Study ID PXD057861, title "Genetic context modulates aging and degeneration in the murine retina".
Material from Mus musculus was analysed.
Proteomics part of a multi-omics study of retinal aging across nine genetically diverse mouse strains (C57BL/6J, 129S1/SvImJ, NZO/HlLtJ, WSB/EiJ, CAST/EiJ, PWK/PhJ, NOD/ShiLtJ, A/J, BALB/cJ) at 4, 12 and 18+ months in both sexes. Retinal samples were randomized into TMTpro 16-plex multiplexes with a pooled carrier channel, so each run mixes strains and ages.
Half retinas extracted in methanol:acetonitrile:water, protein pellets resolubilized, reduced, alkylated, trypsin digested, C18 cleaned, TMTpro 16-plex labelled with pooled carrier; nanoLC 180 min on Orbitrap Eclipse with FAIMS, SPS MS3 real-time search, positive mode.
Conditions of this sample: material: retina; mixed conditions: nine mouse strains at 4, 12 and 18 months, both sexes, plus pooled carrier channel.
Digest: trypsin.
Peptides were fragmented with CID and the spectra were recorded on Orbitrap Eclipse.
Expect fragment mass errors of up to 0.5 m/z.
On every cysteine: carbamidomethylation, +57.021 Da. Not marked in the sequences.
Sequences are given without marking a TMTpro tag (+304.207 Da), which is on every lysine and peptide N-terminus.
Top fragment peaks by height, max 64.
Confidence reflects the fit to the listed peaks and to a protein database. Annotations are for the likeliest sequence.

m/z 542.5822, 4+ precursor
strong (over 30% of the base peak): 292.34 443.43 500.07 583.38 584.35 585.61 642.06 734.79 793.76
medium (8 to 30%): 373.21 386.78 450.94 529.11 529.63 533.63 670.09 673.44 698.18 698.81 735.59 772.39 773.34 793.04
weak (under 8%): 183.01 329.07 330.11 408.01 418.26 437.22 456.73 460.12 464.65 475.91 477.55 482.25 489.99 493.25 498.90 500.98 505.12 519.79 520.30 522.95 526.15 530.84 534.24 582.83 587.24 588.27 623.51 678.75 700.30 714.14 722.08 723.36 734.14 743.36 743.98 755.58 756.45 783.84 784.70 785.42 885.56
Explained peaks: [(373.21, "y3"), (583.38, "y5"), (292.34, "y5^2"), (585.61, "y11^2"), (642.06, "y12^2"), (698.81, "y13^2"), (418.26, "b1"), (673.44, "b4"), (772.39, "b5"), (386.78, "b5^2"), (885.56, "b6"), (443.43, "b6^2"), (500.07, "b7^2"), (793.04, "b13^2"), (670.09, "b11-H2O^2"), (734.79, "b12-H2O^2"), (584.35, "y5 iso1")]
Likeliest peptide: LSPAVLLSGLTEVPIPTR
Estimated confidence: near certain
PTMs: only the fixed ones; Elemental formula: C93[13C]7H172N22[15N]2O28; Bond coverage: 7 of 17; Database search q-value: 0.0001; Source protein: Electroneutral sodium bicarbonate exchanger 1 (Slc4a8, Q8JZR6); Location: 319-336; Organism: Mus musculus; Residues the ladder does not order: S2-A4, S8-V13, P14-I15, P16-R18